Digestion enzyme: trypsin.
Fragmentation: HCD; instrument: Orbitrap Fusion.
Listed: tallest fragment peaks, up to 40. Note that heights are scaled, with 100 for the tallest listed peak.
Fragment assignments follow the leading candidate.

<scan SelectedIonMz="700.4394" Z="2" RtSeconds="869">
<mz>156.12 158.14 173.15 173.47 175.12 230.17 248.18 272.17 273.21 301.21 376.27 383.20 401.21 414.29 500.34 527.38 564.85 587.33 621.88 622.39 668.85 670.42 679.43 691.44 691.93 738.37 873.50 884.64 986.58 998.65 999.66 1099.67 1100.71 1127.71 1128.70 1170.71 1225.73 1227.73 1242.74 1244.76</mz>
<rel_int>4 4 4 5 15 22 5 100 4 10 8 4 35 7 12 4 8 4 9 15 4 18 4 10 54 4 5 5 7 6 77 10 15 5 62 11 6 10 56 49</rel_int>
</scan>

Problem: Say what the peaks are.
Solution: {"175.12": "y1 +R", "272.17": "y2 +P", "401.21": "y3 +E", "873.50": "y5 +K[TMT6plex]D", "986.58": "y6 +L", "1099.67": "y7 +L", "301.21": "b1 +[TMT6plex]-A", "414.29": "b2 +L", "527.38": "b3 +L", "884.64": "b4 +K[TMT6plex]", "999.66": "b5 +D", "500.34": "b5^2", "1128.70": "b6 +E", "564.85": "b6^2", "1225.73": "b7 +P", "383.20": "y3-H2O", "273.21": "a1", "1100.71": "a6", "691.44": "parent-H2O^2", "691.93": "parent-NH3^2", "230.17": "intact tag"}

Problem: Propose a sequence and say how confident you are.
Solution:
1. [TMT6plex]-ALLK[TMT6plex]DEPR: 0.99

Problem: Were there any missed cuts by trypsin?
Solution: Cleavage did not occur after K4; the total is 1.

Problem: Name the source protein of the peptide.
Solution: cGMP-dependent protein kinase (CL-PK2, Q9FXQ0), residues 253 to 260 (shared; other genes: 2).

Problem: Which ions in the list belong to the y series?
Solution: y1, y2, y3, y5, y6 and y7.

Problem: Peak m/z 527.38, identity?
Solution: m/z 527.38 is identified as b3, representing the first 3 residues (ALL), charge 1+.